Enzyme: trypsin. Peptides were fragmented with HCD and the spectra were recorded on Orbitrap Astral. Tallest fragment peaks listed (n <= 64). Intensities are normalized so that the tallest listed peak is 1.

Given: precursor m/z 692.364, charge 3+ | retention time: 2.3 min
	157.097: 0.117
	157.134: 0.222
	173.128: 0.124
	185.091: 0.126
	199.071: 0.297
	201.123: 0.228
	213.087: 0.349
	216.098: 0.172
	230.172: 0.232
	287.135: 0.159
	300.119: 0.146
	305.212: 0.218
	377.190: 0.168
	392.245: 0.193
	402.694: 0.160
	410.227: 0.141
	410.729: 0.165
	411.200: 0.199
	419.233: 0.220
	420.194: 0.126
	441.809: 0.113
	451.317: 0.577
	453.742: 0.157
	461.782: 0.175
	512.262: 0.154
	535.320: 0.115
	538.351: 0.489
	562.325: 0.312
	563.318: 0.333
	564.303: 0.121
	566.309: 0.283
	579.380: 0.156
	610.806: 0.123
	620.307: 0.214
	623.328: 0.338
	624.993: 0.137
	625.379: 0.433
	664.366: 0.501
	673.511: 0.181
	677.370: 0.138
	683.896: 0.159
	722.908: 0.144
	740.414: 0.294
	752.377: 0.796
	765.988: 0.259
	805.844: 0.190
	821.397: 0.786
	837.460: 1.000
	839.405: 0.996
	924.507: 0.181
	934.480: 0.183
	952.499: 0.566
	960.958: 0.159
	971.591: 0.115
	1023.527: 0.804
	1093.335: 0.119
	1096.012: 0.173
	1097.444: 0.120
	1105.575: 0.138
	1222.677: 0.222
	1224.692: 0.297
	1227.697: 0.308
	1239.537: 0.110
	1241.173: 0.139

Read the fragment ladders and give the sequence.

Neutral precursor mass: 2074.070 Da, from m/z 692.364 at charge 3+.

y-ion ladder, read starting at the C-terminus, from H2O plus a proton (19.018):
y1 451.317: +432.299 = K(+304.21)
y2 538.351: +87.034 = S
y3 625.379: +87.028 = S
y4 740.414: +115.035 = D
y5 837.460: +97.046 = P
y6 924.507: +87.047 = S
Gap from the last y ion to MH+: 1150.57 = an unresolved gap

b series read N-terminus first; origin at a proton (1.007):
b1 392.245: +391.238 = S with the terminal +304.21
b3 566.309: +174.064 = tentatively S + S
b4 623.328: +57.019 = G
b5 752.377: +129.049 = E
b6 839.405: +87.028 = S
b7 952.499: +113.094 = L/I
b8 1023.527: +71.028 = A

From b 1023.527, y 924.507 and the neutral mass: 128.05 = Q

Reading, N- to C-terminus: [TMTpro]-S[gap 174.064]GESLAQSPDSSK[TMTpro] (unresolved stretches are given as masses). L = Leu or Ile.

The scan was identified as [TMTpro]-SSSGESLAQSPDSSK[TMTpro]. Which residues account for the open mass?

174.064 Da is SS, whose residues add up to 174.064.
Its calculated mass is 2074.068 Da, and the precursor gives 2074.070.

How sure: 99%
Interpreted peaks:
837.46  y5
839.41  b6
1023.53  b8
752.38  b5
821.40  b6-H2O
451.32  y1
952.50  b7
538.35  y2
625.38  y3
213.09  internal PD
623.33  b4
740.41  y4
566.31  b3
201.12  internal SL
419.23  y5^2+
305.21  whole tag
392.25  b1
934.48  b7-H2O
924.51  y6
216.10  internal QS
410.73  y5-NH3^2+
287.14  internal AQS
453.74  y6-H2O^2+
300.12  internal SPD
410.23  y5-H2O^2+
1105.58  y8-H2O
185.09  internal SP
173.13  internal SL-CO
157.10  internal SP-CO